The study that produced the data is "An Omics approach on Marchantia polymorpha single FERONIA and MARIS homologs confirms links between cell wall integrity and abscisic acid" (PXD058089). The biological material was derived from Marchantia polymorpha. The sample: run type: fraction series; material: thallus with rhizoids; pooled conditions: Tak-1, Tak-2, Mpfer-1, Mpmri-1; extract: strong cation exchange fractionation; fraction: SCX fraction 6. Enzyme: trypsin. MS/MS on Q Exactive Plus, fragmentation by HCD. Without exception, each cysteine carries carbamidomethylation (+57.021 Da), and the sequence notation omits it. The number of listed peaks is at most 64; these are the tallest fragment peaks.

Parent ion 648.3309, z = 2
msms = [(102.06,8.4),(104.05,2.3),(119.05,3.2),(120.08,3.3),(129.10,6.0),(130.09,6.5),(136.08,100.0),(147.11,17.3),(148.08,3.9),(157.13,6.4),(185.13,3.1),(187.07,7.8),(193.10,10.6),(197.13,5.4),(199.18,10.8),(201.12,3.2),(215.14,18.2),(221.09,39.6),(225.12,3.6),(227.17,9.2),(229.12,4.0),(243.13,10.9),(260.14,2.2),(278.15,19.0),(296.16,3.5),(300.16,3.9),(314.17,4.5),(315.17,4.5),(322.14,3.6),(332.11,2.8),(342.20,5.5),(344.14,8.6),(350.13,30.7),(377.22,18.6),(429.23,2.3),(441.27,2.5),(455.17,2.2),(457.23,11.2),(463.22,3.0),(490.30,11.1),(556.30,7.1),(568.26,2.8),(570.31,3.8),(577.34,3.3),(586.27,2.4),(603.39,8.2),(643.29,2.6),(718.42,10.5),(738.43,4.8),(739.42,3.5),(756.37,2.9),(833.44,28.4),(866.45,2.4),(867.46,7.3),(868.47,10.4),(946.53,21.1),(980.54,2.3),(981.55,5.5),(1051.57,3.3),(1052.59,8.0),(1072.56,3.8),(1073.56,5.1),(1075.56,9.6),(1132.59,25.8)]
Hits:
1. YGELDDIIVMK, probability 99%
Mods: none; Formula: C58H94N12O19S; Monoisotopic mass: 1294.6479 Da; Matched intensity: 79%; Cleavages seen: 10 of 10; Precursor neutral mass: 1294.647 Da
Marked peaks: 147.11 [y1] | 278.15 [y2] | 377.22 [y3] | 490.30 [y4] | 603.39 [y5] | 718.42 [y6] | 833.44 [y7] | 946.53 [y8] | 1075.56 [y9] | 1132.59 [y10] | 221.09 [b2] | 350.13 [b3] | 463.22 [b4] | 129.10 [y1-H2O] | 130.09 [y1-NH3] | 260.14 [y2-H2O] | 193.10 [a2] | 322.14 [a3] | 187.07 [GE internal] | 199.18 [II-CO internal] | 201.12 [LD-CO internal] | 215.14 [EL-CO internal] | 225.12 [EL-H2O internal] | 227.17 [II internal] | 229.12 [LD internal] | 243.13 [EL internal] | 300.16 [GEL internal] | 342.20 [DII internal] | 344.14 [LDD internal] | 441.27 [DIIV internal] | 457.23 [LDDI internal] | 102.06 [imm. E] | 104.05 [imm. M] | 136.08 [imm. Y]